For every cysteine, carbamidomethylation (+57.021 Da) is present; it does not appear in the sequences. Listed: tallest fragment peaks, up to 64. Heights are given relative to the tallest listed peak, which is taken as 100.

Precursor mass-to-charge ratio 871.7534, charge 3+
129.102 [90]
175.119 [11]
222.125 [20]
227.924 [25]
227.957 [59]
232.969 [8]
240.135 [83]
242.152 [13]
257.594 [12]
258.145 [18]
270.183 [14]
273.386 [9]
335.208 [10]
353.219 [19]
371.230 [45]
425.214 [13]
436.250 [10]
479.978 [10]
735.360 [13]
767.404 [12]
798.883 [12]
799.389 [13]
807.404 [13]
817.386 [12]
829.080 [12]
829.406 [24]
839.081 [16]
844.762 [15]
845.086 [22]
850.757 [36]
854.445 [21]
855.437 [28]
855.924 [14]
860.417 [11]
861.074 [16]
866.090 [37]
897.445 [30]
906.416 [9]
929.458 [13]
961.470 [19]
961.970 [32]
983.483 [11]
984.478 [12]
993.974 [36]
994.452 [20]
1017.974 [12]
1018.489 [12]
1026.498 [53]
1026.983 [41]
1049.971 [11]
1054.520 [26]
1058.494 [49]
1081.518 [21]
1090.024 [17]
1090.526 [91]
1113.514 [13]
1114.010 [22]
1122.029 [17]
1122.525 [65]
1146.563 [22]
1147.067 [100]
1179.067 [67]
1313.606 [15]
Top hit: EKLQEEM(ox)LQREEAESTLQSYR (confident, 99%)
Modifications: oxidation on M7
Formula: C108H177N31O42S
Theoretical neutral mass: 2612.2388 Da
Error: -0.2 ppm
Share of listed intensity explained: 26%
Bond coverage: 10 of 20
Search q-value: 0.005
Protein: Vimentin (Vim, E3VX82)
Protein's organism: Heterocephalus glaber
Observed mass: 2612.238 Da
What each peak is: 240.14 = b2-H2O, 371.23 = b3, 866.09 = precursor-NH3+++, 855.44 = y14++, 1054.52 = y9, 1114.01 = y18-NH3++ isotope, 854.45 = y7, 353.22 = b3-H2O, 258.15 = b2, 1090.02 = y18-CH4SO++, 1122.03 = y18++, 799.39 = y13++ isotope, 1113.51 = y18-NH3++, 425.21 = y3, 767.40 = y6, 798.88 = y13++, 984.48 = y16-H2O++, 983.48 = y8, 175.12 = y1

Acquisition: Species in the dataset: Mus musculus and Heterocephalus glaber. The study asks how naked mole-rat hearts handle glycogen under anoxia and whether amylase protein is present in naked mole-rat and mouse organs. Heart, liver and brain homogenates from both species were separated by SDS-PAGE, and bands in the expected amylase size ranges were excised and analysed by proteomics to verify amylase. Sample details: extract: in-gel tryptic digest. Proteolysis: trypsin. MS instrument: Orbitrap Exploris 480 | fragmentation: HCD.